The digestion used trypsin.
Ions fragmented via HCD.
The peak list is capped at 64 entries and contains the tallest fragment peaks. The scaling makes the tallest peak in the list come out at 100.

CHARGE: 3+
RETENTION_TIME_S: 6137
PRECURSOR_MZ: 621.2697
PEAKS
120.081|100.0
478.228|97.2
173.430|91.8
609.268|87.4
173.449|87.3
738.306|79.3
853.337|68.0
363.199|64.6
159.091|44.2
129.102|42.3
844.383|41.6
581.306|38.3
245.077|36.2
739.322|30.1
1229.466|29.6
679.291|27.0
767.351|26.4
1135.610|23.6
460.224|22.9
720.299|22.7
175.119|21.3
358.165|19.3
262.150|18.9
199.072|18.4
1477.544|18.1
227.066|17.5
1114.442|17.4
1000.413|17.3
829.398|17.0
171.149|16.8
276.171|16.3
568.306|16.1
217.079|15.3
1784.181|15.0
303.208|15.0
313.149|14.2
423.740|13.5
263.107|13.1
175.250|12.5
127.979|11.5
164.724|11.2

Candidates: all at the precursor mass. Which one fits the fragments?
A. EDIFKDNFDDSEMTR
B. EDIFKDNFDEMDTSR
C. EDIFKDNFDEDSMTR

B: EDIFKDNFDEMDTSR. Compare the matched b and y ions: 10 for A, 13 for B and 11 for C.

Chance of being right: 99%
Peak identities: y(1) = 175.119; y(2) = 262.150; y(3) = 363.199; y(4) = 478.228; y(5) = 609.268; y(6) = 738.306; y(7) = 853.337; y(8) = 1000.413; y(9) = 1114.442; y(10) = 1229.466; y(11)^2 = 679.291; b(2) = 245.077; b(3) = 358.165; y(4)-H2O = 460.224; y(6)-H2O = 720.299; b(2)-H2O = 227.066; b(7)-H2O = 844.383; a(2) = 217.079; FK internal = 276.171; immonium F = 120.081